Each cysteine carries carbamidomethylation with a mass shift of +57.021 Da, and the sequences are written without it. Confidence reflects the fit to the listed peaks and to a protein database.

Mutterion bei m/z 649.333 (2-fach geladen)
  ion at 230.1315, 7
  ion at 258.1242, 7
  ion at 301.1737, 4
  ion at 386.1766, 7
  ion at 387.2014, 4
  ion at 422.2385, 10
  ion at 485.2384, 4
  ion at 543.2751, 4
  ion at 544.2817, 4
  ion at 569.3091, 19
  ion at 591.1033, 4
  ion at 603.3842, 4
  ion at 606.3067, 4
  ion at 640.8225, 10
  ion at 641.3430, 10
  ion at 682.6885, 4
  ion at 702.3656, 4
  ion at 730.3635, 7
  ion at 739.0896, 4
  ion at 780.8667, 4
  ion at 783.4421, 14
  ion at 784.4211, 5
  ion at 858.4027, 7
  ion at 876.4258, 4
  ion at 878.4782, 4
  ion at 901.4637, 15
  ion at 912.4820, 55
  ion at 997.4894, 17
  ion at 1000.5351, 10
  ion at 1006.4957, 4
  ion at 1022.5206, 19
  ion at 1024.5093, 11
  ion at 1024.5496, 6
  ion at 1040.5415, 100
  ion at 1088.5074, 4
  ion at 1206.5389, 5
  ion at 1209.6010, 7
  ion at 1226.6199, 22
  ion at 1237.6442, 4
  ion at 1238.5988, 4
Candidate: AWQEK[hydroxyisobutyryl]FFQK [high, 90%]
Formula: C63H88N14O16
Monoisotopic mass: 1296.6503 Da
Share of listed intensity explained: 58%
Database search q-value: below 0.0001
Taxon: Mus musculus
Neutral mass: 1296.651 Da
Fragment matches:
  ion at 230.1315, 7 a2
  ion at 258.1242, 7 b2
  ion at 301.1737, 4 n/a
  ion at 386.1766, 7 n/a
  ion at 387.2014, 4 n/a
  ion at 422.2385, 10 y3
  ion at 485.2384, 4 n/a
  ion at 543.2751, 4 n/a
  ion at 544.2817, 4 n/a
  ion at 569.3091, 19 y4
  ion at 591.1033, 4 n/a
  ion at 603.3842, 4 n/a
  ion at 606.3067, 4 n/a
  ion at 640.8225, 10 prec-NH3²⁺
  ion at 641.3430, 10 n/a
  ion at 682.6885, 4 n/a
  ion at 702.3656, 4 n/a
  ion at 730.3635, 7 n/a
  ion at 739.0896, 4 n/a
  ion at 780.8667, 4 n/a
  ion at 783.4421, 14 y5
  ion at 784.4211, 5 n/a
  ion at 858.4027, 7 n/a
  ion at 876.4258, 4 b6
  ion at 878.4782, 4 n/a
  ion at 901.4637, 15 n/a
  ion at 912.4820, 55 y6
  ion at 997.4894, 17 n/a
  ion at 1000.5351, 10 n/a
  ion at 1006.4957, 4 n/a
  ion at 1022.5206, 19 n/a
  ion at 1024.5093, 11 n/a
  ion at 1024.5496, 6 n/a
  ion at 1040.5415, 100 y7
  ion at 1088.5074, 4 n/a
  ion at 1206.5389, 5 n/a
  ion at 1209.6010, 7 y8-NH3
  ion at 1226.6199, 22 y8
  ion at 1237.6442, 4 n/a
  ion at 1238.5988, 4 n/a

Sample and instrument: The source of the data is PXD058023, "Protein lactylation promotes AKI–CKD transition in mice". Sample species: Mus musculus. Conditions of this sample: material: kidney. Proteins were subjected to digestion with trypsin. Spectra from timsTOF Pro. Multiply charged fragments may be listed at their singly charged m/z, since the data were charge-deconvoluted.